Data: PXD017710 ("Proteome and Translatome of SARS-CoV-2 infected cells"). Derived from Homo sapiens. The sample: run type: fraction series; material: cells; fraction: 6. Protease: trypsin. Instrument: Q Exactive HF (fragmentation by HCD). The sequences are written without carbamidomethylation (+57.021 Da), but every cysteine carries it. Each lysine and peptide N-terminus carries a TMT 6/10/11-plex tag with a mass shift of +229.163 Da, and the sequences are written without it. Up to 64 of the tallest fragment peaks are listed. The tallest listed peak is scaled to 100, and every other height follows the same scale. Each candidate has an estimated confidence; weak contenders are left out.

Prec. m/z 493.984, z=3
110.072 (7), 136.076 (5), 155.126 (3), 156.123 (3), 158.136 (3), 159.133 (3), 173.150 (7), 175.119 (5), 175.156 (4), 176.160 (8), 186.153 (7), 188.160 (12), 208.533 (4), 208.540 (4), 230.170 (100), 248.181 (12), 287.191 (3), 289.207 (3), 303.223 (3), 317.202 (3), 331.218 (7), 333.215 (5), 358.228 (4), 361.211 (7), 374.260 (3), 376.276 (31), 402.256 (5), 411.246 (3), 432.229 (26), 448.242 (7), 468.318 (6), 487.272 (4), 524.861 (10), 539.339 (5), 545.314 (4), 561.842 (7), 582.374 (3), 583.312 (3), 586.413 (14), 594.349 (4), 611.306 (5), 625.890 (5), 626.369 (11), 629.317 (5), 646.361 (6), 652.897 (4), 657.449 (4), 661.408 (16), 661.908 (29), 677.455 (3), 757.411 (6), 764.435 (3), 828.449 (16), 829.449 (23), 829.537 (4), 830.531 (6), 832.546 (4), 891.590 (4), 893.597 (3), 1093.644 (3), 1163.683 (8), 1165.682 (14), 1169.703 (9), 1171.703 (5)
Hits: {"SDLTTKK": "99%"}
Share of listed intensity explained: 35%
Bond coverage: 5 of 6
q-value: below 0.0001
Marked peaks: {"y1": 376.276, "y4(2+)": 468.318, "y5(2+)": 524.861, "y6(2+)": 582.374, "b1": 317.202, "b2": 432.229, "b3": 545.314, "b4": 646.361, "a1": 289.207, "intact tag": 230.170}